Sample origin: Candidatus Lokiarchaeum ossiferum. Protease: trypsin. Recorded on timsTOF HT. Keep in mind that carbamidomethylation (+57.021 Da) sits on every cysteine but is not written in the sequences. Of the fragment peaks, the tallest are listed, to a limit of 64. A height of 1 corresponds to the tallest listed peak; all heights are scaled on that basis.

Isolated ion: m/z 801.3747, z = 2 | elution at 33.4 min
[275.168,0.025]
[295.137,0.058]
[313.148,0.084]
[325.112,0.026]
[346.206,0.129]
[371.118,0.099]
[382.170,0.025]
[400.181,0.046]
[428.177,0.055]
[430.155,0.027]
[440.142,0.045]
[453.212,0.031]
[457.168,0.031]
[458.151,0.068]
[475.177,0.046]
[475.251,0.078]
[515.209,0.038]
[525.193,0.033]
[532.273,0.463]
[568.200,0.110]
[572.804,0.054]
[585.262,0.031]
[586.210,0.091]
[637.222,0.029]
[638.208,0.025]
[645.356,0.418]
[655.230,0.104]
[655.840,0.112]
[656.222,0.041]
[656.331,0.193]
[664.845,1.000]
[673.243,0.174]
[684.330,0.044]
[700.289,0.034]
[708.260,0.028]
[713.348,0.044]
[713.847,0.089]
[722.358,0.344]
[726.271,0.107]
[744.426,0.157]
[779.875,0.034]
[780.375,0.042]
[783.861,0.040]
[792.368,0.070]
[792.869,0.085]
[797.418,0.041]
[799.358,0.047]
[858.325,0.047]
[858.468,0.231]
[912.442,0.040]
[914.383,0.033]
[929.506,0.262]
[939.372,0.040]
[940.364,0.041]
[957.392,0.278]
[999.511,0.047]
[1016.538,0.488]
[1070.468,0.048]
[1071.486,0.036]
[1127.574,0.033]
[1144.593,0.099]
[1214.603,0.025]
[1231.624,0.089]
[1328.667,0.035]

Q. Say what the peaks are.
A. [(275.168, "y2"), (295.137, "internal-PSQ-H2O"), (313.148, "internal-PSQ"), (346.206, "y3"), (371.118, "b3"), (400.181, "internal-PSQS"), (428.177, "internal-DPSQ"), (430.155, "a4"), (440.142, "b4-H2O"), (458.151, "b4"), (475.251, "y4"), (532.273, "y5"), (568.200, "b5-H2O"), (572.804, "y11(2+)"), (585.262, "internal-PSQSAN"), (586.210, "b5"), (645.356, "y6"), (655.230, "b6-H2O"), (655.840, "y13-H2O(2+)"), (656.222, "b6-NH3"), (656.331, "y13-NH3(2+)"), (664.845, "y13(2+)"), (673.243, "b6"), (713.348, "y14-H2O(2+)"), (713.847, "y14-NH3(2+)"), (722.358, "y14(2+)"), (726.271, "b7-H2O"), (744.426, "y7"), (792.368, "prec-H2O(2+)"), (792.869, "prec-NH3(2+)"), (858.325, "b8"), (858.468, "y8"), (929.506, "y9"), (939.372, "b9-H2O"), (940.364, "b9-NH3"), (957.392, "b9"), (999.511, "y10-NH3"), (1016.538, "y10"), (1070.468, "b10"), (1127.574, "y11-NH3"), (1144.593, "y11"), (1214.603, "y12-NH3"), (1231.624, "y12"), (1328.667, "y13")]

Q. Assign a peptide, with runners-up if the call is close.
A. (+43.01)-DDPSQSANVLGEAQK
Estimated confidence: 85%
Other possibilities: none found

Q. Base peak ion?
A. m/z 664.845 corresponds to y13(2+), i.e. the last 13 residues (PSQSANVLGEAQK), charge 2+.